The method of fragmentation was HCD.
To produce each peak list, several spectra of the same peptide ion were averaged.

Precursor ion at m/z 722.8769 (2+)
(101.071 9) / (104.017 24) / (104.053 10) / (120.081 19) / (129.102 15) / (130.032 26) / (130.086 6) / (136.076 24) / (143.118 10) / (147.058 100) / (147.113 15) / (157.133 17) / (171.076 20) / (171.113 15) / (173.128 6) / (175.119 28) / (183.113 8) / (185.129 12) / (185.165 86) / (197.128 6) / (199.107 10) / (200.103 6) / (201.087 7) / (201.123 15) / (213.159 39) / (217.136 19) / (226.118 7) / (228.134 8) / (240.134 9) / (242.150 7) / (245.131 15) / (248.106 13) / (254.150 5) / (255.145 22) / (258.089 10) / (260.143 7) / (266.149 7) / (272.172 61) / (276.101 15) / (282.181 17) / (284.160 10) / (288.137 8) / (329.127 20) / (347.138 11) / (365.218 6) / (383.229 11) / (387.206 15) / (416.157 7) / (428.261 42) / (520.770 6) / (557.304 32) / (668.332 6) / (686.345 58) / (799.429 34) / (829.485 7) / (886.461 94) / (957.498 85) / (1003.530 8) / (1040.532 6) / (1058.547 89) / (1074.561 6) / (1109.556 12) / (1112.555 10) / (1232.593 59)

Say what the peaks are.
175.119 (y1), 272.172 (y2), 428.261 (y4), 557.304 (y5), 686.345 (y6), 799.429 (y7), 886.461 (y8), 957.498 (y9), 1058.547 (y10), 1232.593 (y11), 213.159 (b2), 387.206 (b3), 255.145 (y2-NH3), 668.332 (y6-H2O), 1040.532 (y10-H2O), 520.770 (y10-H2O++), 185.165 (a2), 173.128 (int SI-CO), 183.113 (int SI-H2O), 197.128 (int VP), 201.123 (int SI), 248.106 (int C(+71.04)T-CO), 254.150 (int GVP), 258.089 (int C(+71.04)T-H2O), 260.143 (int LC(+71.04)-CO), 276.101 (int C(+71.04)T), 288.137 (int LC(+71.04)), 329.127 (int C(+71.04)TA-H2O), 347.138 (int C(+71.04)TA)

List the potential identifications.
* VLC(+71.04)TASIEEGVPR, very high

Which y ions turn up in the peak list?
y1, y2, y4, y5, y6, y7, y8, y9, y10 and y11.

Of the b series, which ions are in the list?
b2 and b3.

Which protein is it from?
Truncated inactive ribonuclease PH (rph, P0CG19), residues 37 to 49.